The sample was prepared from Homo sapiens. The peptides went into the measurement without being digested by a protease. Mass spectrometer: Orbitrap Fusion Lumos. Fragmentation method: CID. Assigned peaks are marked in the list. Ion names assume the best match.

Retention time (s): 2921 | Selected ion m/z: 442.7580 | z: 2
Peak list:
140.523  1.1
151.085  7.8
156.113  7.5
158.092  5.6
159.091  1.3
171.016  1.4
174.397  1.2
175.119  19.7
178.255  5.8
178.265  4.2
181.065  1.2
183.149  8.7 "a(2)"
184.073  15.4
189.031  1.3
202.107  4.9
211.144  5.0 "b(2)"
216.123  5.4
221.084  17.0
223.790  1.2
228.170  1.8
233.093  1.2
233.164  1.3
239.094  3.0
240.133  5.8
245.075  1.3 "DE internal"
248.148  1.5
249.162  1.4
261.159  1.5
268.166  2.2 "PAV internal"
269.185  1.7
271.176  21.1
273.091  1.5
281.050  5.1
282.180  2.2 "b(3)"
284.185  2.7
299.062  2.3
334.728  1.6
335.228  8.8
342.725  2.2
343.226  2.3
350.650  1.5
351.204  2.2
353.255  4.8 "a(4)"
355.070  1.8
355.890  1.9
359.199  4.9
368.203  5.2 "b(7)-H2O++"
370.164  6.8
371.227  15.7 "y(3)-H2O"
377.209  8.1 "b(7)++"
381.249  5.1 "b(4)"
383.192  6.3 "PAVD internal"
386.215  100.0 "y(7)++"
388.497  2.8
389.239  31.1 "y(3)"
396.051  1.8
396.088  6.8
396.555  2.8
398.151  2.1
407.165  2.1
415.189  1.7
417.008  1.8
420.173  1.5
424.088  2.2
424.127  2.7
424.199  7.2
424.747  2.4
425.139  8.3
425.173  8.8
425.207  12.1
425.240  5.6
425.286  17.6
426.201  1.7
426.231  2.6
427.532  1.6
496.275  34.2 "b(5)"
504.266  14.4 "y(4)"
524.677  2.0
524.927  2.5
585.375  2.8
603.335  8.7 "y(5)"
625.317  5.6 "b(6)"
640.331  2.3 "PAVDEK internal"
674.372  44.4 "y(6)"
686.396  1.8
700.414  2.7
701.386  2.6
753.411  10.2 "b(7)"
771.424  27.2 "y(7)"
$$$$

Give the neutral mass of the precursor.
The calculation (m/z − 1.00728) × 2 returns 883.501 Da.

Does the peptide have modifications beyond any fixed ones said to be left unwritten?
No, there is none to report.

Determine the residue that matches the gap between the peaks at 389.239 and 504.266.
The spacing of 115.027 matches aspartate (D), whose residue mass is 115.027.

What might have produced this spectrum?
- LPAVDEKL	0.99